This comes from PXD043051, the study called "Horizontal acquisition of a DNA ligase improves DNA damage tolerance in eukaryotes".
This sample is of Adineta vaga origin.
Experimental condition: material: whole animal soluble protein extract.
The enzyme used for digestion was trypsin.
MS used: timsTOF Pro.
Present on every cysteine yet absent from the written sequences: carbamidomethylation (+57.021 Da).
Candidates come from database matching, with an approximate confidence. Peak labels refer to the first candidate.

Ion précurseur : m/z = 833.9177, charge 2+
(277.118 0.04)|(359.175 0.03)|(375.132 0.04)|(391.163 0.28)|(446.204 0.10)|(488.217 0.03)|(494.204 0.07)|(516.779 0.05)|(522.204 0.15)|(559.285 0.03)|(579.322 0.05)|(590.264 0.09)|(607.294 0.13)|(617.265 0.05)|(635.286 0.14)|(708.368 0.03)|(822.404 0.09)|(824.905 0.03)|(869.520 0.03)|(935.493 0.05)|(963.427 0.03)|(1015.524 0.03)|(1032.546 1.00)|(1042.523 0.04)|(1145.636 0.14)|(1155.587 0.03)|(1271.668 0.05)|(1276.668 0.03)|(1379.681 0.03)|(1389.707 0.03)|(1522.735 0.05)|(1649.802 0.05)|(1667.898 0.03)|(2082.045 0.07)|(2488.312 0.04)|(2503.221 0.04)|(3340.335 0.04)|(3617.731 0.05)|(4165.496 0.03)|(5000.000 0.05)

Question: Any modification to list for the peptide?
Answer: No, none to report.

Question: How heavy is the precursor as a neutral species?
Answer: Evaluating 2 × (m/z − 1.00728) gives 1665.821 Da.

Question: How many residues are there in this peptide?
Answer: Its length is 13 residues.

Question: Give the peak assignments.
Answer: 1032.546 y(8) | 391.163 b(3) | 522.204 b(4) | 635.286 b(5) | 1145.636 y(9) | 607.294 a(5) | 822.404 y(6) | 494.204 a(4) | 617.265 b(5)-H2O | 516.779 y(8)^2+ | 579.322 y(4) | 935.493 y(7) | 277.118 b(2) | 375.132 int. ENM | 488.217 int. ENML | 1276.668 y(10) | 1015.524 y(8)-NH3 | 708.368 y(5) | 824.905 precursor-H2O^2+ | 359.175 int. NML

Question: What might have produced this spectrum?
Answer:
1. FENMLPINEYIQR (confident)

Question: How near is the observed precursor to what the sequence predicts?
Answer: Error +1.4 ppm vs. calculated m/z 833.9165.

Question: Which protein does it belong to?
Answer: DHHA2 domain-containing protein (EDS130_LOCUS10714, A0A814AWD5, Adineta ricciae), residues 313 to 325; it is shared, with other genes numbering 1.